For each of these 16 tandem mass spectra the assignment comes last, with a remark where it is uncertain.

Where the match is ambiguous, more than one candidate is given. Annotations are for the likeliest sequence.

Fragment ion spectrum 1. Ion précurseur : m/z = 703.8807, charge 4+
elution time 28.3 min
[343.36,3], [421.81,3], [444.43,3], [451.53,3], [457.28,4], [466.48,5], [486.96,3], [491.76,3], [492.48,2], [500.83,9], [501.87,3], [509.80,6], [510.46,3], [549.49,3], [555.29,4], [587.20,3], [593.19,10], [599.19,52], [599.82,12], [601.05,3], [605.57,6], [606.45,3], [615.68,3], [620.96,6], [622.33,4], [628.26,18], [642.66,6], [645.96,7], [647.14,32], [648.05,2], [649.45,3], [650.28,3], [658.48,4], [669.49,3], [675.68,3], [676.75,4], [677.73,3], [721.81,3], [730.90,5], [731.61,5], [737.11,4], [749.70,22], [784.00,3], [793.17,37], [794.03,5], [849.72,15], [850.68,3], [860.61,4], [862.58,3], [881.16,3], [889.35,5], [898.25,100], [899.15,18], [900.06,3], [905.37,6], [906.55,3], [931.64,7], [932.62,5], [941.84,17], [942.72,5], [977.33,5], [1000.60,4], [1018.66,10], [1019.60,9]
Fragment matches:
y17^2+: 898.25
y17^3+: 599.19
y15^2+: 793.17
y14^2+: 749.70
y18^3+: 628.26
y18^2+: 941.84
y16^2+: 849.72
b11: 1018.66
b10: 931.64
b6: 605.57
y5: 555.29
b9: 860.61
y3: 343.36
b6 isotope: 606.45
Peptide matches:
1. LPHASVPSAASPLSSGLTSFTLK(+8.01)PDGTR(+10.01) (very strong)
Calculated mass: 2811.4886 Da | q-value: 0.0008 | Neutral mass: 2811.494 Da | Order not shown by the fragments: L1-V6, P7-A9, S15-K23, P24-D25, G26-R28

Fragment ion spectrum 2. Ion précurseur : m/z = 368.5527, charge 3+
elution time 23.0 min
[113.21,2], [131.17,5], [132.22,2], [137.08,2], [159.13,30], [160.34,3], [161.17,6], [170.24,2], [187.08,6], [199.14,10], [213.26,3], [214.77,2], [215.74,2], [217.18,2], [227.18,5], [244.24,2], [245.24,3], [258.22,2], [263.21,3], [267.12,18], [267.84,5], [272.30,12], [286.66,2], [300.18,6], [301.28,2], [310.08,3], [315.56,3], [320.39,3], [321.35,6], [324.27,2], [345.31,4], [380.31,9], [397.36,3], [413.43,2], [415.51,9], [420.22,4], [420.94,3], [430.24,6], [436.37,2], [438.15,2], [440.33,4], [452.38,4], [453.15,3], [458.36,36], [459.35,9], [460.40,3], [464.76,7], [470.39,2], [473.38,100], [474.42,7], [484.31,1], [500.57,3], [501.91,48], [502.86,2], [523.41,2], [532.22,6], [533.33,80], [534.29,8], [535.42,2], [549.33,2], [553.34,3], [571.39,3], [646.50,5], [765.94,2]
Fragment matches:
y7^2+: 473.38
y4: 533.33
y8^2+: 501.91
b4: 458.36
y4^2+: 267.12
b4 isotope: 459.35
y6^2+: 380.31
y4 isotope: 534.29
y2: 321.35
y5: 646.50
a2: 131.17
b3: 345.31
b4-18: 440.33
b5: 571.39
y3: 436.37
Peptide matches:
1. TGWIIPDR(+10.01)K(+8.01) (very strong)
Calculated mass: 1102.6254 Da | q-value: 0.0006 | Neutral mass: 1102.636 Da | Order not shown by the fragments: R8-K9

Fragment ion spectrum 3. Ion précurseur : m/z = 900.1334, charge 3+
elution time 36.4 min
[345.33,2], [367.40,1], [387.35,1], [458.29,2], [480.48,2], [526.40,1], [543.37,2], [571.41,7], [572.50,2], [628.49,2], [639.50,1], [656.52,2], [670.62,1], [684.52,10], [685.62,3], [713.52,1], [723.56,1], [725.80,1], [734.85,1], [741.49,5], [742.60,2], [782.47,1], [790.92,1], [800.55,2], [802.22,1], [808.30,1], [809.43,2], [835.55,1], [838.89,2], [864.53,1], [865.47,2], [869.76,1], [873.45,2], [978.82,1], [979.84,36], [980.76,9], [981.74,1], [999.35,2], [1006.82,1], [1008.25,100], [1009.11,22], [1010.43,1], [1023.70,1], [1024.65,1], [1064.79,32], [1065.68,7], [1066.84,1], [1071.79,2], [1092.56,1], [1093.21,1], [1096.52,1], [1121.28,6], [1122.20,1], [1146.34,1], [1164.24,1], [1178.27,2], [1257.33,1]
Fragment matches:
y18^2+: 1008.25
y17^2+: 979.84
y19^2+: 1064.79
b6: 684.52
b5: 571.41
y20^2+: 1121.28
b7: 741.49
b6 isotope: 685.62
a5: 543.37
b4: 458.29
a6: 656.52
y7: 809.43
b5 isotope: 572.50
b7 isotope: 742.60
Peptide matches:
1. ALC(+57.02)LLLGPDFFTDVITIETADHAR(+10.01) (strong)
Calculated mass: 2697.3712 Da | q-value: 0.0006 | Neutral mass: 2697.378 Da | Order not shown by the fragments: A1-L4, P8-I17, E18-R24

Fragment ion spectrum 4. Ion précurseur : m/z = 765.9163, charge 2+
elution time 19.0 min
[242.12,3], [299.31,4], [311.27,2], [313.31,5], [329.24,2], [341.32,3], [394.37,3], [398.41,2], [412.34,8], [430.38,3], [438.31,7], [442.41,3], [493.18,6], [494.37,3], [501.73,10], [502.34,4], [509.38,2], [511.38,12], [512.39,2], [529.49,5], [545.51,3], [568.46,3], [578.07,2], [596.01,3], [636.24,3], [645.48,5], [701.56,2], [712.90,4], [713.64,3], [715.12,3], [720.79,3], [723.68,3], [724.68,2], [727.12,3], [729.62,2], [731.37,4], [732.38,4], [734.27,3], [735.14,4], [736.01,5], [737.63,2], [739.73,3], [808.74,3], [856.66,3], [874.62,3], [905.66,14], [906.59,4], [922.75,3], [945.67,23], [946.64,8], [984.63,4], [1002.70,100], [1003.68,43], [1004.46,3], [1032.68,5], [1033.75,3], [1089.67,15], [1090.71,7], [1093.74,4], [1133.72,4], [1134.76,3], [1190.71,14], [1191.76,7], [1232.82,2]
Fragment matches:
y9: 1002.70
y9 isotope: 1003.68
y10: 1089.67
y8: 905.66
y11 or b13: 1190.71
b6-18: 511.38
y9^2+: 501.73
y10 isotope: 1090.71
y3: 438.31
a4: 313.31
y12^2+: 645.48
b6: 529.49
y9-18: 984.63
b12: 1093.74
y8 isotope: 906.59
b5: 442.41
y4: 509.38
Peptide matches:
1. AAVVTSPPPTTAPH(+57.02)K (moderate)
Neutral mass: 1529.818 Da

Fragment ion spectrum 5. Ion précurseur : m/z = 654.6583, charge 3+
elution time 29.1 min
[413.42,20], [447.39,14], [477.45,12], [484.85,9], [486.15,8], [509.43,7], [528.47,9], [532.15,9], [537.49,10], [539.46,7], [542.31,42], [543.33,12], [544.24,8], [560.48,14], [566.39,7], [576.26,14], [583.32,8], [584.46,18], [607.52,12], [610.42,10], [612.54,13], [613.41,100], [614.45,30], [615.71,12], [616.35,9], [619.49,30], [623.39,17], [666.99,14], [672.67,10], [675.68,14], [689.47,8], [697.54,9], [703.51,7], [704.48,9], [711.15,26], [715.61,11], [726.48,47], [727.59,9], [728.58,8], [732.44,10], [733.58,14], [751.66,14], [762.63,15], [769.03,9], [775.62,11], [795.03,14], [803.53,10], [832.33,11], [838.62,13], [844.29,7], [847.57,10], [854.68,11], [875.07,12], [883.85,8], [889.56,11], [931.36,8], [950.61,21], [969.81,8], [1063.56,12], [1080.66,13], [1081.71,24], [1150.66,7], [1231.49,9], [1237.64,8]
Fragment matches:
y5: 613.41
y6: 726.48
y4: 542.31
y5 isotope: 614.45
b14^2+: 711.15
y8-18: 950.61
y3: 413.42
b13^2+: 675.68
y4 isotope: 543.33
b16^2+: 832.33
b17^2+: 889.56
y12^2+: 715.61
b15^2+: 775.62
y7: 854.68
b8: 732.44
b9: 847.57
y8^2+: 484.85
y6 isotope: 727.59
Peptide matches:
1. SSLSSAQADFNQLAELDR(+10.01) (very strong)
Calculated mass: 1960.9366 Da | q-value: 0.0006 | Neutral mass: 1960.953 Da | Order not shown by the fragments: S1-A6, Q7-A8

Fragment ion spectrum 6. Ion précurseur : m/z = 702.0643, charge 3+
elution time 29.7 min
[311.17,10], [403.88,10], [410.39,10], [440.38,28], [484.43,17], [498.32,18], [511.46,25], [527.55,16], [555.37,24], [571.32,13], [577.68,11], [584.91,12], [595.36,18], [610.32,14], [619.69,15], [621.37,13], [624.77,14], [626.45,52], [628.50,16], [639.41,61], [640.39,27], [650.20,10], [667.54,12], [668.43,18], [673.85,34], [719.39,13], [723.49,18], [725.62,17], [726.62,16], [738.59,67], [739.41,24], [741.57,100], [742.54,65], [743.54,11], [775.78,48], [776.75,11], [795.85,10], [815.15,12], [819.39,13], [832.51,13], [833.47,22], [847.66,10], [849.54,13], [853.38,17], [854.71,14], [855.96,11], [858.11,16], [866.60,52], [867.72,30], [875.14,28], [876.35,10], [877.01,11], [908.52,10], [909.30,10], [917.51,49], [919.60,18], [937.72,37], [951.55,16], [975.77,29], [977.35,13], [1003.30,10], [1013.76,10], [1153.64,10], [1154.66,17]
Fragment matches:
b6: 741.57
y7: 738.59
y6: 639.41
y8: 866.60
y14^2+: 775.78
y9: 937.72
y8 isotope: 867.72
b18^2+: 975.77
y16^2+: 875.14
y4: 440.38
y6 isotope: 640.39
y5: 511.46
b5: 555.37
y7 isotope: 739.41
b6-18: 723.49
b4: 484.43
b8: 951.55
y8-17: 849.54
y11^2+: 577.68
y11: 1153.64
Peptide matches:
1. LLEQAWPLSEAQVQASVVK(+8.01) (very strong)
Calculated mass: 2103.1456 Da | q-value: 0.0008 | Neutral mass: 2103.171 Da | Order not shown by the fragments: L1-E3, P7-L8, S9-E10, S16-V18

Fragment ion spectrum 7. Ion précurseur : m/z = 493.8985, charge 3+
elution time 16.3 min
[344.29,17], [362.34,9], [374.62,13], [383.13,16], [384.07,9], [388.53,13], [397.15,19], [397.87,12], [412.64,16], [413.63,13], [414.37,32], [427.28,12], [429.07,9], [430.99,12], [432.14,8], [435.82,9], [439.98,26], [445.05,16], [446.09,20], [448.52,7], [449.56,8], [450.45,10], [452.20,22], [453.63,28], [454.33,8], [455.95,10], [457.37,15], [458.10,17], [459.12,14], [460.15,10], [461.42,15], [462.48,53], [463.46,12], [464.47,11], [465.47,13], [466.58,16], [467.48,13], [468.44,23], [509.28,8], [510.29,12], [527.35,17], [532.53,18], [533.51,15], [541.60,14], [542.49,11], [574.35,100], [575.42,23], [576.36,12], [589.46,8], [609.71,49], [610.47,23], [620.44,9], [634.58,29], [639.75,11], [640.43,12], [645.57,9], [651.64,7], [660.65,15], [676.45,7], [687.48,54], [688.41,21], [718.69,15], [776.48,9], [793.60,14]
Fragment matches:
y4: 574.35
y5: 687.48
y9^2+: 609.71
y3: 414.37
y4 isotope: 575.42
y5 isotope: 688.41
b4: 527.35
y5^2+: 344.29
y10^2+: 660.65
y10-18^2+: 651.64
Peptide matches:
1. C(+57.02)TK(+8.01)EEHLC(+57.02)TQR(+10.01) (very strong)
Calculated mass: 1478.6725 Da | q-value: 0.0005 | Neutral mass: 1478.674 Da | Order not shown by the fragments: K3-E4, E5-H6, T9-R11

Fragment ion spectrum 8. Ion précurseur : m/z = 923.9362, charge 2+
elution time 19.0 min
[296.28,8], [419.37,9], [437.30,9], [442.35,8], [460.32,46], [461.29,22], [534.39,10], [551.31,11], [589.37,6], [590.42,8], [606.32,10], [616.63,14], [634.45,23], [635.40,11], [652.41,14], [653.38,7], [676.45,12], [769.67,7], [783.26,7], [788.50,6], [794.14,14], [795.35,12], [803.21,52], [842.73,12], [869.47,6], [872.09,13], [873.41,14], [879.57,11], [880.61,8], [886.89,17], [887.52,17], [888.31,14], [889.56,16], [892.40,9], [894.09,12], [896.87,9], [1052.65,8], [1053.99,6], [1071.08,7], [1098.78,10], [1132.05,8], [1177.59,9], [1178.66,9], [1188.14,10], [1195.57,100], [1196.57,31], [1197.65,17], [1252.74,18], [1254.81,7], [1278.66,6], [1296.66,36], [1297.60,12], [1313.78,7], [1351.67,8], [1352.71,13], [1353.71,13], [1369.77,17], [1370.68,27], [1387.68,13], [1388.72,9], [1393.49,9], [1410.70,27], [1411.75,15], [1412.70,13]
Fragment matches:
y11: 1195.57
y14^2+: 803.21
y4: 460.32
y12: 1296.66
y11 isotope: 1196.57
b12-17: 1370.68
y13: 1410.70
b5-18: 634.45
y13 isotope: 1411.75
b5: 652.41
b12: 1387.68
y6: 676.45
y12 isotope: 1297.60
b4: 551.31
b4-17: 534.39
b12 isotope: 1388.72
b3: 437.30
b3-18: 419.37
y11-18: 1177.59
y4-18: 442.35
b9-18: 1052.65
b5 isotope: 653.38
y5: 589.37
y12-18: 1278.66
Peptide matches:
1. ELH(+57.02)NTPYGTTSEPSEK (very weak)
2. (+57.02)-ELHNTPYGTTSEPSEK (very weak)
Localization is not certain.
Neutral mass: 1845.858 Da

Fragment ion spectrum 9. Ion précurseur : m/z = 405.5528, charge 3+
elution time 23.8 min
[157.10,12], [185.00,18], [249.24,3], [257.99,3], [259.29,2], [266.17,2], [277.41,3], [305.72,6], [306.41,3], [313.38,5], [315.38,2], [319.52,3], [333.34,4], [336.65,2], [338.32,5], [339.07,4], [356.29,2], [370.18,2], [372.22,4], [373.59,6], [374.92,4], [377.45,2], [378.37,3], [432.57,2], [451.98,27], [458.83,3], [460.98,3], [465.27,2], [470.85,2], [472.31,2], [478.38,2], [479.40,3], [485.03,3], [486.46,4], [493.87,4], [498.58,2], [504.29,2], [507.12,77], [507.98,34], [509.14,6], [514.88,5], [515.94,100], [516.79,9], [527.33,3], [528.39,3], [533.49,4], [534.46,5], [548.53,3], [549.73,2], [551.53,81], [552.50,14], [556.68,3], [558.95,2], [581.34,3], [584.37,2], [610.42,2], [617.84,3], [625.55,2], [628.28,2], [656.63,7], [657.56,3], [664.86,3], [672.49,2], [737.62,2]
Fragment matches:
y7^2+: 515.94
y8^2+: 551.53
y7-18^2+: 507.12
y6^2+: 451.98
b2: 185.00
a2 or b3^2+: 157.10
b3: 313.38
y2: 333.34
y3: 527.33
Peptide matches:
1. LAQFVEH(+57.02)WK (moderate)
Neutral mass: 1213.637 Da

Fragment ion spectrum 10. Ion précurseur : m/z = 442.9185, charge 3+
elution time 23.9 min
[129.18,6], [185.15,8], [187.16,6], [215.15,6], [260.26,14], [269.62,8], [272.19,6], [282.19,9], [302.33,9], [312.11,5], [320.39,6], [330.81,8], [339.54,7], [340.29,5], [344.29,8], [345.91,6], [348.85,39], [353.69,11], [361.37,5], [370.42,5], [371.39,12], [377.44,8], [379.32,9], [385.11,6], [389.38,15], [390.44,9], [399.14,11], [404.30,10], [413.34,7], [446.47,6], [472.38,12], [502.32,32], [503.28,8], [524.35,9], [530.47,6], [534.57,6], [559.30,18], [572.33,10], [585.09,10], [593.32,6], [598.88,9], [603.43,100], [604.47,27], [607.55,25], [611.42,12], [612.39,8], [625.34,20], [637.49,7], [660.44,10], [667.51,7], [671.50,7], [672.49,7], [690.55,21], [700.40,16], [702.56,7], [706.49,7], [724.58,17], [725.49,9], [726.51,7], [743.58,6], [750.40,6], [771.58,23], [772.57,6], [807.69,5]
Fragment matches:
y5: 603.43
y4: 502.32
y5 isotope: 604.47
y10^2+: 607.55
b5: 625.34
y3: 389.38
y2: 260.26
b6-18^2+: 353.69
b7-18^2+: 404.30
b4: 524.35
y5^2+: 302.33
y4 isotope: 503.28
b7^2+: 413.34
y6: 702.56
y1-18: 129.18
Peptide matches:
1. LSH(+57.02)ETVTIELK (weak)
2. LSHE(+57.02)TVTIELK (very weak)
3. (+57.02)-LSHETVTIELK (very weak)
Localization is not certain.
Neutral mass: 1325.734 Da

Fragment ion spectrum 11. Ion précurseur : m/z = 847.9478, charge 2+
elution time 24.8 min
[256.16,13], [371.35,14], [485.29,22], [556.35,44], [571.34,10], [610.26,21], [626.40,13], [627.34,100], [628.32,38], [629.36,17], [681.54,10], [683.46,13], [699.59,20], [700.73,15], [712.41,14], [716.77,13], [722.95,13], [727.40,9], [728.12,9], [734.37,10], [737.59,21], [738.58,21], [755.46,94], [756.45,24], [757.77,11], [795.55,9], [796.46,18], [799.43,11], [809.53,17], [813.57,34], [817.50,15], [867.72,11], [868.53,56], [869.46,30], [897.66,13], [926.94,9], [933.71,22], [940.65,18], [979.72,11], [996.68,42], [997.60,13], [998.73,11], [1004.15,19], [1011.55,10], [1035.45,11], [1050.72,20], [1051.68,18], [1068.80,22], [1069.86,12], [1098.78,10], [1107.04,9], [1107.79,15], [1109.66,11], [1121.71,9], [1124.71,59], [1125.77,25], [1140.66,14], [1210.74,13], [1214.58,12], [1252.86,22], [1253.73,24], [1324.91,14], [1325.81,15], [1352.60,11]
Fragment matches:
y6: 627.34
y7: 755.46
y10: 1124.71
y8: 868.53
y5: 556.35
y9: 996.68
y6 isotope: 628.32
y8 isotope: 869.46
y10 isotope: 1125.77
y7 isotope: 756.45
b9: 1068.80
y11: 1252.86
y4: 485.29
b6: 699.59
b9-18: 1050.72
b8: 940.65
b7-18: 809.53
b12: 1324.91
y3: 371.35
y9 isotope: 997.60
b11: 1210.74
y12^2+: 683.46
y2: 256.16
b9 isotope: 1069.86
b5: 571.34
b6-18: 681.54
b10-18: 1121.71
Peptide matches:
1. LESLQQQLQAANDAR(+10.01) (very strong)
Calculated mass: 1693.8623 Da | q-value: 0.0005 | Neutral mass: 1693.881 Da | Order not shown by the fragments: L1-S3, A14-R15

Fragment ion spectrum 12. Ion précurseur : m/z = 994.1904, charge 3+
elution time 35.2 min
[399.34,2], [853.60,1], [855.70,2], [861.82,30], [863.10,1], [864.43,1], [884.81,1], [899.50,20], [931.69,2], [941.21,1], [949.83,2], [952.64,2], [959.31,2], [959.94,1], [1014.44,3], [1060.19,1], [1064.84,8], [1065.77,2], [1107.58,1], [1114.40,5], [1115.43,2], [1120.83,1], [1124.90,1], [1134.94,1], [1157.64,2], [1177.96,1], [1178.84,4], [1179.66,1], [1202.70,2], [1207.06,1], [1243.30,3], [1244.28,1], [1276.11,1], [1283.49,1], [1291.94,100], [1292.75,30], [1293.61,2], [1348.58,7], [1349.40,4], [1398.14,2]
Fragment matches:
y22^2+: 1291.94
y22^3+: 861.82
y23^3+: 899.50
y18^2+: 1064.84
y23^2+: 1348.58
y19^2+: 1114.40
y20^2+: 1178.84
y17^2+: 1014.44
y21^2+: 1243.30
y16^2+: 949.83
Peptide matches:
1. GEVLPEEVTEESLEESVGK(+8.01)PLYLIFR(+10.01) (strong)
Calculated mass: 2979.5448 Da | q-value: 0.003 | Neutral mass: 2979.549 Da | Order not shown by the fragments: G1-V3, E11-R26

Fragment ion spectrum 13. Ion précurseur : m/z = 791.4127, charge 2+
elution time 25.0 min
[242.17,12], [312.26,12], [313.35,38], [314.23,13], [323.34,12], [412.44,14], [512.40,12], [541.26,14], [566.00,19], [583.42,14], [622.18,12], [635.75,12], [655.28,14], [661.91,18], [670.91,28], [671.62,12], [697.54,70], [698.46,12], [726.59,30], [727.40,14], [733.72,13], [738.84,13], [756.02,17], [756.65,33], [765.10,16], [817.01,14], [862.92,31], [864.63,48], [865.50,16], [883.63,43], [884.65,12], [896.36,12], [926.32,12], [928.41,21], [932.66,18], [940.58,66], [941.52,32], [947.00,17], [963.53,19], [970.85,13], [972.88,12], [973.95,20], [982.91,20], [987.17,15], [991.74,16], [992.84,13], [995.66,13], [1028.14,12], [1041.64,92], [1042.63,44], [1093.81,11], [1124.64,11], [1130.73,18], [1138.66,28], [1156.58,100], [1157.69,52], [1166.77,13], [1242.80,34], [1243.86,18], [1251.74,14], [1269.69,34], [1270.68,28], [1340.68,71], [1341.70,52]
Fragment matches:
y9: 1156.58
y8: 1041.64
y11: 1340.68
y5: 697.54
y7: 940.58
y11 isotope: 1341.70
y9 isotope: 1157.69
y8 isotope: 1042.63
y6: 883.63
b3: 313.35
y10: 1269.69
y7 isotope: 941.52
y9-18: 1138.66
y11^2+: 670.91
y10 isotope: 1270.68
y4: 583.42
b5: 541.26
y10-18: 1251.74
y5 isotope: 698.46
b2: 242.17
y10^2+: 635.75
y6 isotope: 884.65
y2-18: 323.34
Peptide matches:
1. LQALDTGWNELH(+57.02)K (weak)
2. LQALDTGWNE(+57.02)LHK (very weak)
Localization is not certain.
Neutral mass: 1580.811 Da

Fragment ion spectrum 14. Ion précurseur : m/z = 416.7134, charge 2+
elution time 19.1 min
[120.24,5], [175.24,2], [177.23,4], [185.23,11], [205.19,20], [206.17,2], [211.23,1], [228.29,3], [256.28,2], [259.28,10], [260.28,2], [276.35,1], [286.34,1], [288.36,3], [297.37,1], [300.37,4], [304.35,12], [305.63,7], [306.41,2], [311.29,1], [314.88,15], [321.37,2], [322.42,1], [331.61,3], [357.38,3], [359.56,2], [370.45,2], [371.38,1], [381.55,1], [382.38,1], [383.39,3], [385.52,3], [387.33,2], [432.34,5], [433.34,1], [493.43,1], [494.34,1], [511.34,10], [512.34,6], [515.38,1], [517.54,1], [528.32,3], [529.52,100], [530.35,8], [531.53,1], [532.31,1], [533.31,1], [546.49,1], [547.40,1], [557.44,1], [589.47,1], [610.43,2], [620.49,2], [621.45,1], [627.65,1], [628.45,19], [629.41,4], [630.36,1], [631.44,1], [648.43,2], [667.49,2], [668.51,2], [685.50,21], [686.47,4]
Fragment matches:
y4: 529.52
y6: 685.50
b2: 205.19
y5: 628.45
y5^2+: 314.88
b3: 304.35
y1: 185.23
y4-18: 511.34
y4 isotope: 530.35
b4: 432.34
y2: 300.37
y6 isotope: 686.47
a2: 177.23
y5 isotope: 629.41
y3-18: 383.39
b6: 648.43
b4 isotope: 433.34
Peptide matches:
1. FGVQTDR(+10.01) (very strong)
Calculated mass: 831.4114 Da | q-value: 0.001 | Neutral mass: 831.412 Da | Order not shown by the fragments: none

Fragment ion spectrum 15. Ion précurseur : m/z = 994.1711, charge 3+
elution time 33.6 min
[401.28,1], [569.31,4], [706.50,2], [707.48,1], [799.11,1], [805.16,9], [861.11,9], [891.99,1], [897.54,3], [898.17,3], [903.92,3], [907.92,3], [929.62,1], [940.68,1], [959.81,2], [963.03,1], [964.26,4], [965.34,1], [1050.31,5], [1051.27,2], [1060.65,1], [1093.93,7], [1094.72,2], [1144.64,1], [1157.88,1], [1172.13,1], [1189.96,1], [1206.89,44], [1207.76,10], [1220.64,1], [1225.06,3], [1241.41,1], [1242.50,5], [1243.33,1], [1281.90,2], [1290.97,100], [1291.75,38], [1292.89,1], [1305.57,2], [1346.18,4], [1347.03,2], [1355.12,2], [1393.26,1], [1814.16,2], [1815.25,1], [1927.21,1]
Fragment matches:
y24^2+: 1290.97
y22^2+ or b23^2+: 1206.89
y24^3+: 861.11
y20^2+: 1093.93
y19^2+: 1050.31
y23^2+: 1242.50
y17^2+: 964.26
y16^2+: 907.92
y25^3+: 903.92
y6: 706.50
y24-18^2+: 1281.90
y17: 1927.21
y6 isotope: 707.48
Peptide matches:
1. NSAQPAPESGDLPTIEEALQIIHSAEPR(+10.01) (strong)
Calculated mass: 2979.4813 Da | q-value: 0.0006 | Neutral mass: 2979.491 Da | Order not shown by the fragments: N1-A3, A6-E8, G10-D11, P13-I22, H23-R28

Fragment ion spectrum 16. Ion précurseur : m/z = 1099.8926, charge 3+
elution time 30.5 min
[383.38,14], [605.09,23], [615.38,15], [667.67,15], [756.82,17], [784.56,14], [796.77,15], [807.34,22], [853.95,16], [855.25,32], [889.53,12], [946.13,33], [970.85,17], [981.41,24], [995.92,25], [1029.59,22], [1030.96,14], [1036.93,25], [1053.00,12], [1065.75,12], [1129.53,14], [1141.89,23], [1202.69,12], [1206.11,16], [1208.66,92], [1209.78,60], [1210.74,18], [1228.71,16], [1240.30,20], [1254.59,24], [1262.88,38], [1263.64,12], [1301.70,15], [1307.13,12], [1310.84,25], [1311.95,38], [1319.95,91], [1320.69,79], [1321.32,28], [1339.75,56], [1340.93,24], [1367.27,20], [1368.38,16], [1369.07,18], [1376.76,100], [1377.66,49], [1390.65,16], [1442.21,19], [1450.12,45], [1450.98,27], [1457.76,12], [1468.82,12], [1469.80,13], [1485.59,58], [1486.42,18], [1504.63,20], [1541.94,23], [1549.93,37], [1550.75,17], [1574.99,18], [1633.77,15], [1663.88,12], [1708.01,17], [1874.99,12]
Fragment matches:
y12: 1208.66
y24^2+: 1319.95
y12 isotope: 1209.78
y27^2+: 1485.59
y13: 1339.75
y26^2+: 1450.12
y23^2+: 1262.88
y28^2+: 1549.93
y18^2+: 946.13
y19^2+: 995.92
y24-18^2+: 1310.84
y13 isotope: 1340.93
y12^2+: 605.09
y21^2+: 1141.89
y25-18^2+: 1367.27
b12-17: 1390.65
y16^2+: 853.95
y14 isotope: 1469.80
b23-18^2+: 1307.13
y17^2+: 889.53
y14: 1468.82
Peptide matches:
1. QAEAFLNNQEYVLAHTEMPTTLEGAEAAIK(+8.01) (very strong)
Calculated mass: 3296.6115 Da | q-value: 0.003 | Neutral mass: 3296.656 Da | Order not shown by the fragments: Q1-A2, F5-L6, N8-Q9, E10-Y11, H15-T16, P19-K30

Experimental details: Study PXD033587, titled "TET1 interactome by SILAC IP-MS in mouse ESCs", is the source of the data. Sample origin: Mus musculus. The study asks whether TET1 has catalytic activity-independent functions at bivalent genes in mouse embryonic stem cells by mapping its protein interactome. FLAG-tagged TET1 immunoprecipitates were compared with empty-vector immunoprecipitates by SILAC, in two label-swapped biological replicates. FLAG immunoprecipitation, SDS elution, SDS-PAGE with 5-7 gel slices per lane, trypsin digestion; nano reverse-phase C18 LC, LTQ-Orbitrap Velos with CID; SILAC light versus heavy (Lys6 or Lys8/Arg10) label swap. Protease: trypsin. Instrument and fragmentation method: LTQ Orbitrap Velos, CID. Fragment masses are of low resolution, good to about 0.5 m/z.